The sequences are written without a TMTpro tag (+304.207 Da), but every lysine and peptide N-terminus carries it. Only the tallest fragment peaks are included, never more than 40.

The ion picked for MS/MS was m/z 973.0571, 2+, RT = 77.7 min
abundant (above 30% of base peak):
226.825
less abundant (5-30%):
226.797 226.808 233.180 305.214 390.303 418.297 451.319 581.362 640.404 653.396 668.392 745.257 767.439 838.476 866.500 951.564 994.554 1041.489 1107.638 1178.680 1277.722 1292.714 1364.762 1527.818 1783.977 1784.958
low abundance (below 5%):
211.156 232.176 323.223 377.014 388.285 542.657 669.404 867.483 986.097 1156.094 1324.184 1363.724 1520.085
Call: IYSPTQLANAMK [0.99]
PTMs: only the fixed ones; Formula: C75[13C]14H147N17[15N]4O24S; Theoretical neutral mass: 1944.1000 Da; Precursor error: -0.2 ppm; Bonds covered: 9 of 11; Residues the ladder does not order: P4-T5, A10-M11
Peaks accounted for: {"305.21": "cleaved tag", "390.30": "a_1", "418.30": "b_1", "451.32": "y_1", "581.36": "b_2", "640.40": "a_3", "653.40": "y_3", "668.39": "b_3", "767.44": "y_4", "838.48": "y_5", "866.50": "b_5", "951.56": "y_6", "994.55": "b_6", "1107.64": "b_7", "1178.68": "b_8", "1277.72": "y_9", "1292.71": "b_9", "1364.76": "y_10", "1527.82": "y_11"}

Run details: Proteolysis: trypsin. Acquisition was done on Orbitrap Fusion Lumos.